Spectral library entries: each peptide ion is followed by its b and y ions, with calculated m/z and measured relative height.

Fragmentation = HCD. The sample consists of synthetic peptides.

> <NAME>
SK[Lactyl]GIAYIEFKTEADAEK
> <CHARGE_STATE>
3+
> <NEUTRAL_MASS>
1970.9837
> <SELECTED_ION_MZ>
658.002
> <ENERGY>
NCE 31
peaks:
147.113 | 86 (y1) / 173.092 | 14 (b3²⁺) / 276.155 | 16 (y2)
288.155 | 100 (b2) / 345.177 | 73 (b3) / 347.193 | 26 (y3)
446.225 | 6 (y8²⁺) / 462.219 | 17 (y4) / 519.759 | 3 (y9²⁺)
529.298 | 7 (b5) / 533.257 | 15 (y5) / 584.280 | 26 (y10²⁺)
605.329 | 2 (b10²⁺) / 640.822 | 8 (y11²⁺) / 662.299 | 14 (y6)
692.361 | 3 (b6) / 722.354 | 21 (y12²⁺) / 757.872 | 28 (y13²⁺)
763.347 | 46 (y7) / 814.414 | 1 (y14²⁺) / 842.925 | 45 (y15²⁺)
934.488 | 3 (b8) / 1038.510 | 19 (y9) / 1081.556 | 2 (b9)
1167.553 | 9 (y10) / 1280.637 | 2 (y11) / 1514.737 | 6 (y13)

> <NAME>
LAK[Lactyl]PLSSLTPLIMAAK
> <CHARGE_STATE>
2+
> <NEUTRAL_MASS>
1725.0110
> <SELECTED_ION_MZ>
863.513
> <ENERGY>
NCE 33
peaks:
147.113 | 35 (y1) / 185.128 | 30 (b2) / 218.150 | 9 (y2)
289.187 | 12 (y3) / 385.245 | 100 (b3) / 420.228 | 21 (y4)
482.297 | 5 (b4) / 533.312 | 11 (y5) / 671.394 | 7 (y13²⁺)
743.448 | 73 (y7) / 771.452 | 10 (y14²⁺) / 844.496 | 26 (y8)
957.580 | 12 (y9) / 1044.612 | 16 (y10) / 1131.644 | 37 (y11)
1244.728 | 9 (y12) / 1341.781 | 86 (y13)

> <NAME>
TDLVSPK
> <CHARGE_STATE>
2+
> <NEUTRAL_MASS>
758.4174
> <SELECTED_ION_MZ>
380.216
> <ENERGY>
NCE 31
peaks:
147.113 | 78 (y1) / 217.082 | 78 (b2) / 244.166 | 83 (y2)
330.166 | 18 (b3) / 331.198 | 72 (y3) / 430.266 | 52 (y4)
543.350 | 100 (y5) / 658.377 | 53 (y6)

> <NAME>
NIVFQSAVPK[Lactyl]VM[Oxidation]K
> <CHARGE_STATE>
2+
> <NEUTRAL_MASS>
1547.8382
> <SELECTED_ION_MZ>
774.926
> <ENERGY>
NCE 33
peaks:
147.113 | 11 (y1) / 228.134 | 77 (b2) / 294.148 | 11 (y2)
327.203 | 41 (b3) / 393.217 | 13 (y3) / 474.265 | 4 (y8²⁺)
474.271 | 4 (b4) / 593.333 | 3 (y4) / 602.330 | 1 (b5)
689.362 | 2 (b6) / 690.385 | 100 (y5) / 760.399 | 2 (b7)
789.454 | 12 (y6) / 860.491 | 9 (y7) / 947.523 | 23 (y8)
1075.582 | 5 (y9) / 1222.650 | 16 (y10) / 1321.718 | 5 (y11)

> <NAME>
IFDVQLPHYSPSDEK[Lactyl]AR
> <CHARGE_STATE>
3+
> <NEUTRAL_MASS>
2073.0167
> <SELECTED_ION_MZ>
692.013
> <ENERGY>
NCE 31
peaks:
175.119 | 100 (y1) / 246.156 | 4 (y2) / 261.160 | 47 (b2)
288.161 | 6 (y4²⁺) / 376.187 | 20 (b3) / 389.190 | 2 (y6²⁺)
475.255 | 2 (b4) / 575.315 | 9 (y4) / 600.806 | 8 (b10²⁺)
631.294 | 13 (y10²⁺) / 679.820 | 23 (y11²⁺) / 716.398 | 36 (b6)
736.362 | 24 (y12²⁺) / 750.362 | 6 (b13²⁺) / 800.392 | 8 (y13²⁺)
849.926 | 11 (y14²⁺) / 874.427 | 16 (y7) / 907.439 | 43 (y15²⁺)
950.460 | 2 (b16²⁺) / 950.509 | 3 (b8) / 980.974 | 15 (y16²⁺)
1124.522 | 15 (y9) / 1261.581 | 5 (y10) / 1358.634 | 27 (y11)
1384.690 | 2 (b12) / 1471.718 | 3 (y12) / 1599.776 | 4 (y13)

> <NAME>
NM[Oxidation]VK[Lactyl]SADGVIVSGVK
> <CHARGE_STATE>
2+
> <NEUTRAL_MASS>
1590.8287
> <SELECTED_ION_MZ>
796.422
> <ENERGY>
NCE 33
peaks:
147.113 | 9 (y1) / 246.181 | 2 (y2) / 262.086 | 100 (b2)
303.203 | 8 (y3) / 361.154 | 35 (b3) / 390.235 | 30 (y4)
489.303 | 21 (y5) / 561.270 | 13 (b4) / 602.387 | 18 (y6)
616.348 | 2 (y12²⁺) / 648.302 | 2 (b5) / 701.456 | 2 (y7)
758.477 | 23 (y8) / 873.504 | 18 (y9) / 891.388 | 1 (b8)
944.541 | 25 (y10) / 990.456 | 3 (b9) / 1031.573 | 79 (y11)
1103.540 | 1 (b10) / 1231.689 | 49 (y12) / 1330.758 | 33 (y13)

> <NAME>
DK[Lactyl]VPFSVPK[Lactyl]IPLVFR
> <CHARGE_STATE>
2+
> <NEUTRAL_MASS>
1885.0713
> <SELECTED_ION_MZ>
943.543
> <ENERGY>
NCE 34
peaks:
175.119 | 6 (y1) / 316.150 | 64 (b2) / 322.187 | 3 (y2)
415.219 | 23 (b3) / 421.256 | 2 (y3) / 512.271 | 1 (b4)
521.326 | 8 (y8²⁺) / 534.340 | 1 (y4) / 570.861 | 1 (y9²⁺)
614.377 | 3 (y10²⁺) / 631.393 | 21 (y5) / 736.437 | 1 (y12²⁺)
744.477 | 4 (y6) / 746.372 | 2 (b6) / 845.440 | 1 (b7)
1041.646 | 100 (y8) / 1140.714 | 13 (y9) / 1227.746 | 18 (y10)
1374.814 | 4 (y11) / 1471.867 | 70 (y12) / 1570.936 | 3 (y13)

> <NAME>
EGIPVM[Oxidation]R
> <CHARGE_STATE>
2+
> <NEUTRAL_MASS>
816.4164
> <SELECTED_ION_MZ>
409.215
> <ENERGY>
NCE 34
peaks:
175.119 | 45 (y1) / 187.071 | 43 (b2) / 259.641 | 72 (y4²⁺)
322.154 | 20 (y2) / 421.223 | 36 (y3) / 518.276 | 100 (y4)
631.360 | 2 (y5)

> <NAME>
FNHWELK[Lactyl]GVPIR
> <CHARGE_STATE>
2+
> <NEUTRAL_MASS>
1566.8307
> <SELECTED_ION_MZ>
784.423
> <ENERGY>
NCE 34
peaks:
175.119 | 30 (y1) / 262.119 | 2 (b2) / 288.203 | 2 (y2)
371.235 | 1 (y6²⁺) / 385.256 | 26 (y3) / 399.178 | 35 (b3)
484.324 | 4 (y4) / 514.253 | 3 (b7²⁺) / 541.346 | 27 (y5)
585.257 | 5 (b4) / 653.867 | 28 (y10²⁺) / 710.888 | 3 (y11²⁺)
714.299 | 7 (b5) / 741.462 | 23 (y6) / 827.383 | 4 (b6)
854.546 | 35 (y7) / 983.588 | 71 (y8) / 1027.500 | 3 (b7)
1084.521 | 10 (b8) / 1169.668 | 100 (y9) / 1183.589 | 2 (b9)
1306.727 | 12 (y10)

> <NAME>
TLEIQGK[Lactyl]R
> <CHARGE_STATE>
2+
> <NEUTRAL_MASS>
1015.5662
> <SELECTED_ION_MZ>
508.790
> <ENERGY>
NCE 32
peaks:
175.119 | 95 (y1) / 215.139 | 100 (b2) / 280.661 | 1 (y4²⁺)
337.203 | 10 (y5²⁺) / 344.182 | 29 (b3) / 375.235 | 14 (y2)
432.257 | 54 (y3) / 457.266 | 3 (b4) / 458.267 | 16 (y7²⁺)
560.315 | 51 (y4) / 585.324 | 5 (b5) / 642.346 | 2 (b6)
673.399 | 56 (y5) / 802.442 | 95 (y6) / 915.526 | 2 (y7)

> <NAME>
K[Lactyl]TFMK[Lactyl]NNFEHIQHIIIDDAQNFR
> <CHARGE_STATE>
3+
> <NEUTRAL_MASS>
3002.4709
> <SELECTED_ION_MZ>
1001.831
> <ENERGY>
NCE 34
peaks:
175.119 | 37 (y1) / 302.171 | 38 (b2) / 436.230 | 6 (y3)
449.239 | 69 (b3) / 580.280 | 8 (b4) / 635.326 | 90 (y5)
671.349 | 7 (y11²⁺) / 711.330 | 6 (b10²⁺) / 750.353 | 66 (y6)
860.450 | 13 (y14²⁺) / 865.380 | 38 (y7) / 900.430 | 7 (b13²⁺)
924.971 | 5 (y15²⁺) / 978.464 | 61 (y8) / 1055.527 | 9 (y17²⁺)
1091.548 | 100 (y9) / 1112.548 | 21 (y18²⁺) / 1127.570 | 6 (b17²⁺)
1204.632 | 50 (y10) / 1212.606 | 23 (y19²⁺) / 1220.602 | 5 (b19²⁺)
1278.127 | 12 (y20²⁺) / 1341.691 | 52 (y11) / 1351.661 | 14 (y21²⁺)
1402.185 | 10 (y22²⁺) / 1469.750 | 35 (y12) / 1582.834 | 18 (y13)
1719.893 | 10 (y14) / 1848.935 | 6 (y15)